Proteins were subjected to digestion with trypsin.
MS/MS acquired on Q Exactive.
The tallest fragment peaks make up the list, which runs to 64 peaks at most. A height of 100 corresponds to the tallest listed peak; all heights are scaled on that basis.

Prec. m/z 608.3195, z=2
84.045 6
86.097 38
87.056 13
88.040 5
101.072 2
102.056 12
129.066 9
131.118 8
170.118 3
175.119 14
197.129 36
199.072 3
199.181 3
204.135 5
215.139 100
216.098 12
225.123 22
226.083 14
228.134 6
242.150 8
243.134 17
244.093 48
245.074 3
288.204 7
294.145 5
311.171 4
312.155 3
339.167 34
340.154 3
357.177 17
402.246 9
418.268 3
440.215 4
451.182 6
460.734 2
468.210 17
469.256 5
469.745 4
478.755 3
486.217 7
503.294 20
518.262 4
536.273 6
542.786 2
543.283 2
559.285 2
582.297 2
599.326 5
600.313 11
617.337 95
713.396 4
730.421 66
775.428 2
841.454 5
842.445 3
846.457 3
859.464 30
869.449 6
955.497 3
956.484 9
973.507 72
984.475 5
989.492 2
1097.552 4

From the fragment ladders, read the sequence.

The 2+ precursor at m/z 608.3195 corresponds to a neutral mass of 1214.624 Da.

y ladder as read from the C-terminus, with water plus a proton (19.018) as the base:
y1 175.119: +156.101 = R
y2 288.204: +113.085 = L/I
y3 402.246: +114.042 = N
y4 503.294: +101.048 = T
y5 617.337: +114.043 = N
y6 730.421: +113.084 = L/I
y7 859.464: +129.043 = E
y8 973.507: +114.043 = N
Beyond the last y ion, up to the whole peptide (MH+): 242.12 = possibly E + L/I, or K + N (order not shown)

b-ion series, N-terminus onward, starting at 1.007 (a proton):
b2 243.134: +242.127 = possibly E + L/I, or K + N (order not shown)
b3 357.177: +114.043 = N
b4 486.217: +129.040 = E

Sequence with mass gaps: <242.127>NELNTNLR. Each L may be isoleucine.

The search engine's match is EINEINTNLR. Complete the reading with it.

The gap of 242.127 is EI, calculated 242.127.
Whole peptide: calculated 1214.626 Da, measured 1214.624.

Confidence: 99%
Ions assigned:
ion	m/z
imm(E-18)	84.045
imm(L/I)	86.097
imm(N)	87.056
a1	102.056
y1	175.119
a2	215.139
int. NT	216.098
b2-18	225.123
int. NE-18	226.083
int. IN	228.134
b2	243.134
int. NE	244.093
y2	288.204
b3-18	339.167
b3-17	340.154
b3	357.177
y3	402.246
b4-18	468.210
b4	486.217
y4	503.294
y5-17	600.313
y5	617.337
y6-17	713.396
y6	730.421
y7-18	841.454
y7-17	842.445
y7	859.464
y8-18	955.497
y8-17	956.484
y8	973.507